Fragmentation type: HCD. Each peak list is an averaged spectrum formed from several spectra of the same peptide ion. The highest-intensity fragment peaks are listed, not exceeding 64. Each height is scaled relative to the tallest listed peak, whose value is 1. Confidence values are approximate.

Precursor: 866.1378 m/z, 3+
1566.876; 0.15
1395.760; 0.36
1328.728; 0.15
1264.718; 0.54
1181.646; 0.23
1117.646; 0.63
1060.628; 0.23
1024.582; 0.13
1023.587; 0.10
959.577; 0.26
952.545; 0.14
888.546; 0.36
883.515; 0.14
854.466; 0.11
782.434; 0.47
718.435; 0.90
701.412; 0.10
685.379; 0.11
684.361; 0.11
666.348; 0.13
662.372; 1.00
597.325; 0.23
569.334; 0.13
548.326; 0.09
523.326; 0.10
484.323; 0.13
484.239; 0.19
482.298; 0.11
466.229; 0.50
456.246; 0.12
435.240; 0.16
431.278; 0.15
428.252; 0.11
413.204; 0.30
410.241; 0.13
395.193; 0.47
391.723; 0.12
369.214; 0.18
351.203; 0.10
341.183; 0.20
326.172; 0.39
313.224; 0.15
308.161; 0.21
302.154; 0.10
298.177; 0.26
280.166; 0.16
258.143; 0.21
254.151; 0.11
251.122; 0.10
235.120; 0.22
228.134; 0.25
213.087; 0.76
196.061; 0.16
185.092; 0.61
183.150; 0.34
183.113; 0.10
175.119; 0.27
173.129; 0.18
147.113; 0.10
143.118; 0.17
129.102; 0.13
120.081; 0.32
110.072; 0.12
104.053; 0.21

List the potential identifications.
DPISALSLGLGLMFGTAGLPHILM[Oxidation]R
Conf.: very high
Lower-ranked matches: none

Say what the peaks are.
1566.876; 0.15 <?>
1395.760; 0.36 <y13-64>
1328.728; 0.15 <y12>
1264.718; 0.54 <y12-64>
1181.646; 0.23 <y11>
1117.646; 0.63 <y11-64>
1060.628; 0.23 <y10-64>
1024.582; 0.13 <b11>
1023.587; 0.10 <y9>
959.577; 0.26 <y9-64>
952.545; 0.14 <y8>
888.546; 0.36 <y8-64>
883.515; 0.14 <?>
854.466; 0.11 <b9>
782.434; 0.47 <y6>
718.435; 0.90 <y6-64>
701.412; 0.10 <?>
685.379; 0.11 <y5>
684.361; 0.11 <b7>
666.348; 0.13 <b7-18>
662.372; 1.00 <?>
597.325; 0.23 <b6>
569.334; 0.13 <a6>
548.326; 0.09 <y4>
523.326; 0.10 <?>
484.323; 0.13 <y4-64>
484.239; 0.19 <b5>
482.298; 0.11 <int. PISAL>
466.229; 0.50 <b5-18>
456.246; 0.12 <a5>
435.240; 0.16 <y3>
431.278; 0.15 <?>
428.252; 0.11 <?>
413.204; 0.30 <b4>
410.241; 0.13 <?>
395.193; 0.47 <b4-18>
391.723; 0.12 <y6^2>
369.214; 0.18 <int. PISA>
351.203; 0.10 <?>
341.183; 0.20 <?>
326.172; 0.39 <b3>
313.224; 0.15 <?>
308.161; 0.21 <b3-18>
302.154; 0.10 <int. GLM>
298.177; 0.26 <a3>
280.166; 0.16 <?>
258.143; 0.21 <int. SLG>
254.151; 0.11 <?>
251.122; 0.10 <?>
235.120; 0.22 <int. PH>
228.134; 0.25 <int. GLG>
213.087; 0.76 <b2>
196.061; 0.16 <?>
185.092; 0.61 <a2>
183.150; 0.34 <?>
183.113; 0.10 <?>
175.119; 0.27 <y1>
173.129; 0.18 <?>
147.113; 0.10 <?>
143.118; 0.17 <?>
129.102; 0.13 <?>
120.081; 0.32 <immonium F>
110.072; 0.12 <immonium H>
104.053; 0.21 <immonium M>

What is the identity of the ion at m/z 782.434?
m/z 782.434, ion y6, the last 6 residues (PHILMR), charge 1+.

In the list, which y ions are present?
y1, y3, y4, y5, y6, y8, y9, y11 and y12.

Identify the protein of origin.
Cation/acetate symporter ActP (actP, P32705), residues 260 to 284.